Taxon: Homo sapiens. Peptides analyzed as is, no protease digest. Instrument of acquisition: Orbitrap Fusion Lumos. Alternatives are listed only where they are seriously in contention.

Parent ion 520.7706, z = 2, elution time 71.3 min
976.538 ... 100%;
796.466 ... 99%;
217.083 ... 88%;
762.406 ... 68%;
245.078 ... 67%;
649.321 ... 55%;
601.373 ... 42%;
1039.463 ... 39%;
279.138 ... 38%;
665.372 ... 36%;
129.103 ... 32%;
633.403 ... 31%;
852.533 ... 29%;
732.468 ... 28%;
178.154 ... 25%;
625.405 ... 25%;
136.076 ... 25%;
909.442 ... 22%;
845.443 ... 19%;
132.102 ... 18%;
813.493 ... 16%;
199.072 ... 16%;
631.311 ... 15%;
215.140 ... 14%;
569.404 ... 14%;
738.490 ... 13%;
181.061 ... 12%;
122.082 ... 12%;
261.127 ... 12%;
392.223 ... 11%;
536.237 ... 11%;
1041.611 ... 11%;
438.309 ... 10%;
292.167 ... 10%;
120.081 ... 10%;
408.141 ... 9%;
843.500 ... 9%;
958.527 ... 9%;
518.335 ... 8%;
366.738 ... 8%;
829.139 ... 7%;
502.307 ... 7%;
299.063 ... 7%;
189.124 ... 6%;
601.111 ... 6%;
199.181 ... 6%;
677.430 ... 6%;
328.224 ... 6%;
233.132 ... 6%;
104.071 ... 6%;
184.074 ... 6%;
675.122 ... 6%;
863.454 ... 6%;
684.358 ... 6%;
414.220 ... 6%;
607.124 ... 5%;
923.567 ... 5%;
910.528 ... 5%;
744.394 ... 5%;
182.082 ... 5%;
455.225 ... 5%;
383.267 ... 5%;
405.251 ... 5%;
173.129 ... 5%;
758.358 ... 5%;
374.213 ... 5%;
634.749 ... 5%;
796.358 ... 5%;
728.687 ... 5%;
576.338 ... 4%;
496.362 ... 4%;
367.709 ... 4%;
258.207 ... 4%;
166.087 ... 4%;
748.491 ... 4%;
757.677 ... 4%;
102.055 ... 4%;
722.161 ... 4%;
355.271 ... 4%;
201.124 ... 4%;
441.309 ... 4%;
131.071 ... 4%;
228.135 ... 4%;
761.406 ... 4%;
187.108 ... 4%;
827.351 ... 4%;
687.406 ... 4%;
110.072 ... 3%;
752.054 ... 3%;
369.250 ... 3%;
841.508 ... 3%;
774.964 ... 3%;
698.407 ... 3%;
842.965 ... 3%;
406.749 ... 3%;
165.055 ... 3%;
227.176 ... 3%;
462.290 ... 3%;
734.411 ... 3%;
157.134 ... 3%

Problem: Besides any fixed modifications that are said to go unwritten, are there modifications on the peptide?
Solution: Yes. To be listed: oxidation on M7.

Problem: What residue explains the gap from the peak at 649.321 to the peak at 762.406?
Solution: The peaks are 113.085 apart, matching leucine or isoleucine (L/I) with residue mass 113.084.

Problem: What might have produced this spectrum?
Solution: DEYKIIM(+15.99)L
Match confidence: almost certain
Other candidates: none in contention

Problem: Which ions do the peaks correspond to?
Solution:
132.102	y1 +L
279.138	y2 +M(+15.99)
392.223	y3 +I
633.403	y5 +KI
796.466	y6 +Y
245.078	b2 +DE
408.141	b3 +Y
536.237	b4 +K
649.321	b5 +I
762.406	b6 +I
909.442	b7 +M(+15.99)
455.225	b7++
215.140	y2-CH4SO
261.127	y2-H2O
328.224	y3-CH4SO
374.213	y3-H2O
441.309	y4-CH4SO
569.404	y5-CH4SO
732.468	y6-CH4SO
631.311	b5-H2O
744.394	b6-H2O
845.443	b7-CH4SO
217.083	a2
734.411	a6
199.181	internal II-CO
227.176	internal II
292.167	internal YK
355.271	internal KII
405.251	internal YKI
502.307	internal KIIM(+15.99)
518.335	internal YKII
102.055	immonium E
136.076	immonium Y

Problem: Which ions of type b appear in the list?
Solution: b2, b3, b4, b5, b6 and b7.

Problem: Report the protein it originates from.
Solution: Pecanex-like protein 3 (PCNX3, Q9H6A9), residues 1710 to 1717.

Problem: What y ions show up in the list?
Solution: y1, y2, y3, y5 and y6.